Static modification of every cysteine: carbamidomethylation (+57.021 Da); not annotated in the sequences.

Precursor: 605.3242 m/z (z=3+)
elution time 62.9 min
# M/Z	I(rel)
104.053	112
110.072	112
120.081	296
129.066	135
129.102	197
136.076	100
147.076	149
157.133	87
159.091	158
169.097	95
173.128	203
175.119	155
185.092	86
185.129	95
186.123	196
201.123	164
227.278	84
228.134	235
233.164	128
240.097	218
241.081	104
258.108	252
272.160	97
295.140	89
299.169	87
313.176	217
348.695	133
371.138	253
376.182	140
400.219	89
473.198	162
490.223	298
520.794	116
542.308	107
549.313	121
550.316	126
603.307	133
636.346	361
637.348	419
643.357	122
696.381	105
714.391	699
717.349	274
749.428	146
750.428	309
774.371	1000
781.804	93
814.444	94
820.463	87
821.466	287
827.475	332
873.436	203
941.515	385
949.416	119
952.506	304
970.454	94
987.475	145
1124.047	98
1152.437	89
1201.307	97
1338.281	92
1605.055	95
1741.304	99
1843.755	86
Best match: KWQVTAINVGNINNDK (very high)
Modified residues: none; Molecular formula: C79H128N24O25; Calculated monoisotopic mass: 1812.9482 Da; Error: +1.4 ppm; Intensity explained: 53%; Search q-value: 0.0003; Source protein: Glutamate receptor (GRIA2, A0A4X1U552); Protein positions: 172-187
Explained peaks:
* 129.102 = y1-H2O
* 157.133 = int AI-CO
* 159.091 = imm(W)
* 173.128 = int VT-CO
* 185.129 = int AI
* 201.123 = int VT
* 228.134 = int QV
* 272.160 = int VTA
* 299.169 = int AIN
* 313.176 = b5-H2O²⁺
* 348.695 = b6-H2O²⁺
* 376.182 = y3
* 400.219 = int QVTA
* 473.198 = y4-NH3
* 490.223 = y4
* 520.794 = b9²⁺
* 542.308 = b4
* 549.313 = b10²⁺
* 603.307 = y5
* 643.357 = b5
* 696.381 = b6-H2O
* 714.391 = b6
* 717.349 = y6
* 774.371 = y7
* 827.475 = b7
* 873.436 = y8
* 941.515 = b8
* 970.454 = y9-NH3
* 987.475 = y9

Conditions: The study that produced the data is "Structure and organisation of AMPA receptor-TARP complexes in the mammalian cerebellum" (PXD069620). Derived from Sus scrofa domesticus. The sample: material: cerebellar synaptosome AMPA receptor complexes; treatment: GluA4 nanobody (Nb74) pull-down. Proteins were subjected to digestion with trypsin. Tandem mass spectra were obtained on Q Exactive Plus by means of HCD fragmentation.